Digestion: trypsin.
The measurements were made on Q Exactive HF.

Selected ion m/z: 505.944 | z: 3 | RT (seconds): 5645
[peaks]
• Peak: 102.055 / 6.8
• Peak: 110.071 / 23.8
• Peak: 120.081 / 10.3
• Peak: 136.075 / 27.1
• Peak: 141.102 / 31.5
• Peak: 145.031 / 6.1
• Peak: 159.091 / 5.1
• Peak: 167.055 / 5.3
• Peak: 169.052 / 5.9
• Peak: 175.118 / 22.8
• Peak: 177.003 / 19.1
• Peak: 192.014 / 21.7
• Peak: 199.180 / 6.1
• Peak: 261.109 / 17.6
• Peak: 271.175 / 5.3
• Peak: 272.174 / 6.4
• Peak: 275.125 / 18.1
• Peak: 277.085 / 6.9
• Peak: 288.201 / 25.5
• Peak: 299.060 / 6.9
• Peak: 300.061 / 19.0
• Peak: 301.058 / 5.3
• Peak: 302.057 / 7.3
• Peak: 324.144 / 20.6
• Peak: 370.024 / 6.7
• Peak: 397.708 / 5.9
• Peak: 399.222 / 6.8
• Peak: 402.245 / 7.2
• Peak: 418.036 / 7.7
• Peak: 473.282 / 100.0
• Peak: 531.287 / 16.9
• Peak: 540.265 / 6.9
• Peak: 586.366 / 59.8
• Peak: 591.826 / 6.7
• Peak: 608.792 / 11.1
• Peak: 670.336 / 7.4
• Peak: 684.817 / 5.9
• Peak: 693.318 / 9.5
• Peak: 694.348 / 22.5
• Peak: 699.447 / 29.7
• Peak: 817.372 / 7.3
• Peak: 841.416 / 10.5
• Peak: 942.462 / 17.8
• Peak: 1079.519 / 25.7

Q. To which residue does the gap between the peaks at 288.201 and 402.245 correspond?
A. The gap comes to 114.044. The residue that fits is asparagine (N), residue mass 114.043.

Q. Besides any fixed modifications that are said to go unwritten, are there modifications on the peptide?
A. Yes, the peptide is modified: oxidation on M8.

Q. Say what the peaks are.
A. y1 +R = 175.12 | y2 +L = 288.20 | y3 +N = 402.25 | y4 +A = 473.28 | y5 +L = 586.37 | y6 +L = 699.45 | b4 = 399.22 | b7 +AAE = 670.34 | b8 +M(ox) = 817.37 | y2-NH3 = 271.18 | Imm-E = 102.06

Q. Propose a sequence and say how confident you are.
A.
#1 VGIEAAEM(ox)LLANLR (prob. 0.99)

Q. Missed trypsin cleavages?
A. No site was missed.

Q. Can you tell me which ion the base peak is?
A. m/z 473.282: y4, the last 4 residues (ANLR), charge 1+.

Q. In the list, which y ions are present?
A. y1, y2, y3, y4, y5 and y6.